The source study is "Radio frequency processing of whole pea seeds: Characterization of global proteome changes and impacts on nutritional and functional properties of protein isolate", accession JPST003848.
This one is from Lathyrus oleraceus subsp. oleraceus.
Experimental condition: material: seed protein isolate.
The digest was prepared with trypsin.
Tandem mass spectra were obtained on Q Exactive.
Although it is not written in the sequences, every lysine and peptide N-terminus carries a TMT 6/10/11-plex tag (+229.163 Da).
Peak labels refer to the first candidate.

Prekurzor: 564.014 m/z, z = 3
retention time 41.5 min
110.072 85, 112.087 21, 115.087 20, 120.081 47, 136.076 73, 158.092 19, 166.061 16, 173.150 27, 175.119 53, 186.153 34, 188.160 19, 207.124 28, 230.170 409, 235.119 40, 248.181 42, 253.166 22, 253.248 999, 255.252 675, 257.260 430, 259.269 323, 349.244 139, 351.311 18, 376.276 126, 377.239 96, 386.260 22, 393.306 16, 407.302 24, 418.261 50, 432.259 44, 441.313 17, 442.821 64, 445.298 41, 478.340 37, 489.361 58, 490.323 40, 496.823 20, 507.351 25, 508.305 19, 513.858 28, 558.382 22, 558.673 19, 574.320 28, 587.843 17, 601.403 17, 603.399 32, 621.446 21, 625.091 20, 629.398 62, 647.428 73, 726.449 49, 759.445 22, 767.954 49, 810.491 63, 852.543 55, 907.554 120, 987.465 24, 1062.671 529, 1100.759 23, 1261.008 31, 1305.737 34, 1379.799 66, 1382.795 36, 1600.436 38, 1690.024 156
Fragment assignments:
- 110.072: H immonium
- 112.087: R-NH3 immonium
- 120.081: F immonium
- 136.076: Y immonium
- 230.170: intact tag
- 349.244: a1
- 376.276: y1
- 377.239: b1
- 432.259: b5-NH3 2+
- 489.361: y2
- 490.323: b2
- 629.398: b3-NH3
- 647.428: y4
- 726.449: b4-NH3
- 810.491: y5
- 1690.024: p
Assignment: FLRPHYGTLK [near certain]
Modified residues: only the fixed ones
Chemical formula: C75[13C]8H130N18[15N]2O17
Bond coverage: 6 of 9
Observed mass: 1689.020 Da
Residues the ladder does not order: R3-H5, G7-T8